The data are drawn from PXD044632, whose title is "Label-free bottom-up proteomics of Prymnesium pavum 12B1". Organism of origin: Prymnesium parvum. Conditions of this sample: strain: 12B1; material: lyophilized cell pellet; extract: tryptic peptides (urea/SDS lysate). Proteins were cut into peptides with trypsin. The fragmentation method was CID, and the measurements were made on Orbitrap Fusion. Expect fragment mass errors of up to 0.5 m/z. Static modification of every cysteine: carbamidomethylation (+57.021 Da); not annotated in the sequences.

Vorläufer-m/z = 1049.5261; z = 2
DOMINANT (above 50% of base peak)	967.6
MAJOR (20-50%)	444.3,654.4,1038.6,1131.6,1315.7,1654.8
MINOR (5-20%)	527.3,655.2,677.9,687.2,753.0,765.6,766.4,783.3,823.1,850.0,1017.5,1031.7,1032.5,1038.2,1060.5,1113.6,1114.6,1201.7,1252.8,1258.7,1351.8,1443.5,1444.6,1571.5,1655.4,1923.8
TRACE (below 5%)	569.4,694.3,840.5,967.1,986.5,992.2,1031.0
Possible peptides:
- VLDAQQGAGGYAPSEPIPTAR [99%]
Modified residues: none; Theoretical neutral mass: 2097.0491 Da; Explained intensity: 67%; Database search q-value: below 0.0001; Protein's organism: Prymnesium parvum; Order not fixed by the main ion series: V1-Q5, Q6-G9, P13-E15, P16-I17, P18-R21
Peak assignments:
y4: 444.3
y6: 654.4
y9: 967.6
y10: 1038.6
y11: 1201.7
y12: 1258.7
b5: 527.3
b9: 840.5
b11: 1060.5
b12: 1131.6
b17: 1654.8
b7-H2O: 694.3
b12-H2O: 1113.6
y13 or b14: 1315.7